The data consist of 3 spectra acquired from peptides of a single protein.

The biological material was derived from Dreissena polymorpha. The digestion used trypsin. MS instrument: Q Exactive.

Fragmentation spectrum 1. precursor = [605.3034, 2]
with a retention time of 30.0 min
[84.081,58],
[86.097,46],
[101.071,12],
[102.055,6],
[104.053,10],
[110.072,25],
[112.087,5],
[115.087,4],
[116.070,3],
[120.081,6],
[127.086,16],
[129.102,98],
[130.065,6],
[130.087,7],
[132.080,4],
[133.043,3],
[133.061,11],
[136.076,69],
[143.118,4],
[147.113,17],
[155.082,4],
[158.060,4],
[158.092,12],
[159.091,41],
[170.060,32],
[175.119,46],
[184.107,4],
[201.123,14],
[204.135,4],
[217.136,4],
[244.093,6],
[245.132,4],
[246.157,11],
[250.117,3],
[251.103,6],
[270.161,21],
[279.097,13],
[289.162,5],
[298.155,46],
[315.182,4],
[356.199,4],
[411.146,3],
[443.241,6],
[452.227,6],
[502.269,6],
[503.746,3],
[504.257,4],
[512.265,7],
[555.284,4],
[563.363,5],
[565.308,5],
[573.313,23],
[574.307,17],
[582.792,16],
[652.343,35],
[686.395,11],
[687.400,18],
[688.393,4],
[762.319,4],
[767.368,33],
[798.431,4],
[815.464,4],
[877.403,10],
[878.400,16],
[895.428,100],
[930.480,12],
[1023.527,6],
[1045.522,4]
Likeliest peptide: WKQDSLYNR
Confidence: 99%
Fragment assignments:
ion	m/z
y1	175.119
y2	289.162
y3	452.227
y4	565.308
y5	652.343
y6	767.368
y7	895.428
y8	1023.527
y8^2	512.265
b2	315.182
b3	443.241
y1-NH3	158.092
y7-NH3	878.400
y8-NH3^2	503.746
b2-NH3	298.155
SL internal	201.123
QD internal	244.093
imm K-NH3	84.081
imm L/I	86.097
imm Q	101.071
imm R-NH3	112.087
imm Y	136.076
imm W	159.091

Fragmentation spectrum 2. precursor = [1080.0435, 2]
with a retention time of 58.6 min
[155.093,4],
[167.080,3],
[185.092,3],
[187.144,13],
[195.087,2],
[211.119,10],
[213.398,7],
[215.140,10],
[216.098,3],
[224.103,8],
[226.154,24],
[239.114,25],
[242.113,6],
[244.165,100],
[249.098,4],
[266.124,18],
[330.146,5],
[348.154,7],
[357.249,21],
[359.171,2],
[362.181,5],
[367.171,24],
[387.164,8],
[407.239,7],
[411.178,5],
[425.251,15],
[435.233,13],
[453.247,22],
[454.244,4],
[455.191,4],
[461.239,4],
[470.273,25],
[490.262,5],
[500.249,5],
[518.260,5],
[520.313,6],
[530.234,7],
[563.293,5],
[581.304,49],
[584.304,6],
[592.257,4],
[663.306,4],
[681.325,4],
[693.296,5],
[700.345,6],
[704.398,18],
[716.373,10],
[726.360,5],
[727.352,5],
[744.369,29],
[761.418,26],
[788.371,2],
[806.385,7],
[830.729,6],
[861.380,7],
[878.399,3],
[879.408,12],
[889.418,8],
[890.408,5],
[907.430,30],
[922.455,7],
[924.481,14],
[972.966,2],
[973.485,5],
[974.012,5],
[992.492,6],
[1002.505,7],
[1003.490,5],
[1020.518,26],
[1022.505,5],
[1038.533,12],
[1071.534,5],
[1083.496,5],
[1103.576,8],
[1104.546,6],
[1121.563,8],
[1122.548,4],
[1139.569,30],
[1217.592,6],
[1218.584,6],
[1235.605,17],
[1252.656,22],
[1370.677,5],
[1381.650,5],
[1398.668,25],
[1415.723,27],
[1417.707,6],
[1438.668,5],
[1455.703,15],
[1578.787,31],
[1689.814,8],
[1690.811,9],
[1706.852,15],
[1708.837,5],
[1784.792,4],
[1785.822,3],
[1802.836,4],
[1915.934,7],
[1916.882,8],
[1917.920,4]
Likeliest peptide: TITHQYYITNYGPSYLPK
Confidence: 99%
Fragment assignments:
ion	m/z
y2	244.165
y3	357.249
y4	520.313
y6	704.398
y7	761.418
y8	924.481
y9	1038.533
y10	1139.569
y11	1252.656
y12	1415.723
y13	1578.787
y14	1706.852
y15^2	922.455
b2	215.140
b4	453.247
b5	581.304
b6	744.369
b7	907.430
b8	1020.518
b9	1121.563
b10	1235.605
b11	1398.668
b12	1455.703
b15	1802.836
b16	1915.934
y2-H2O	226.154
y10-NH3	1122.548
y14-NH3	1689.814
b4-H2O	435.233
b5-H2O	563.293
b6-H2O	726.360
b7-H2O	889.418
b7-NH3	890.408
b8-H2O	1002.505
b8-NH3	1003.490
b9-NH3	1104.546
b10-H2O	1217.592
b10-NH3	1218.584
b11-NH3	1381.650
b12-NH3	1438.668
b15-NH3	1785.822
a2	187.144
a4	425.251
a6	716.373
a11	1370.677
prec-NH3^2	1071.534
PS-H2O internal	167.080
PS internal	185.092
TH-CO internal	211.119
TN internal	216.098
GPS-H2O internal	224.103
TH internal	239.114
GPS internal	242.113
HQ internal	266.124
PSY-H2O internal	330.146
PSY internal	348.154
THQ internal	367.171
QYY internal	455.191
PSYL internal	461.239
THQY internal	530.234
y14-NH3+i	1690.811

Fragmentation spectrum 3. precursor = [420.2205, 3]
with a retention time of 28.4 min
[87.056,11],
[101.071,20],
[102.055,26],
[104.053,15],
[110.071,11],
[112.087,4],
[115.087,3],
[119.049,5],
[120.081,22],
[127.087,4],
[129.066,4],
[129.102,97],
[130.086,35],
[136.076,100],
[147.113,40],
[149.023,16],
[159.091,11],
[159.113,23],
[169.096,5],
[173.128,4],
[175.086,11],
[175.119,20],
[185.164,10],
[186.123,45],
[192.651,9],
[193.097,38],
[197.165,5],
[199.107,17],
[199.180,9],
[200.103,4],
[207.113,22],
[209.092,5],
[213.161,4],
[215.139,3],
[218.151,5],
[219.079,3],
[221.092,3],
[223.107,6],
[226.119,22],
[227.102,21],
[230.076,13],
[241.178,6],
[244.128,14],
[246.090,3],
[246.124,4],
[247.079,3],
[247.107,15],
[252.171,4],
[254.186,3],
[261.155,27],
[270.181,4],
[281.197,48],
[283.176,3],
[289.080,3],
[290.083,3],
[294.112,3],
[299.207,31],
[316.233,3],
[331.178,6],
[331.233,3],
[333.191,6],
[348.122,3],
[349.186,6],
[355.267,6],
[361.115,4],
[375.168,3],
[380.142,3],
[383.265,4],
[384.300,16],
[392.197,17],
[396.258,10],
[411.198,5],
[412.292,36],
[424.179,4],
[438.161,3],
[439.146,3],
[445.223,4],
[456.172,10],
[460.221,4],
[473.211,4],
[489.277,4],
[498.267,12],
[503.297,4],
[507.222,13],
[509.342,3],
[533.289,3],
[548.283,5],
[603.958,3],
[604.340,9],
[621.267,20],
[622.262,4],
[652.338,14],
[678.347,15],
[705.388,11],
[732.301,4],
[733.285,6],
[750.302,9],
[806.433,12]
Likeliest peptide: GKLIPENDMNK
Confidence: 99%
Fragment assignments:
ion	m/z
y1	147.113
y2	261.155
y3	392.197
y4	507.222
y5	621.267
y6	750.302
y7^2	424.179
b2	186.123
b3	299.207
b4	412.292
b5	509.342
y1-H2O	129.102
y1-NH3	130.086
y2-NH3	244.128
y3-NH3	375.168
y6-H2O	732.301
y6-NH3	733.285
b2-NH3	169.096
b3-H2O	281.197
KLI internal	355.267
NDM internal	361.115
PEND internal	456.172
imm N	87.056
imm E	102.055
imm M	104.053

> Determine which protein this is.
Integrin alpha third immunoglobulin-like domain-containing protein (DPMN_191444, A0A9D3Y2B4).

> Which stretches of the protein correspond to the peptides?
GKLIPENDMNK (104-114), TITHQYYITNYGPSYLPK (176-193), WKQDSLYNR (407-415).

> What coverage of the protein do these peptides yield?
Residue count: 38 covered of 445 total (9%).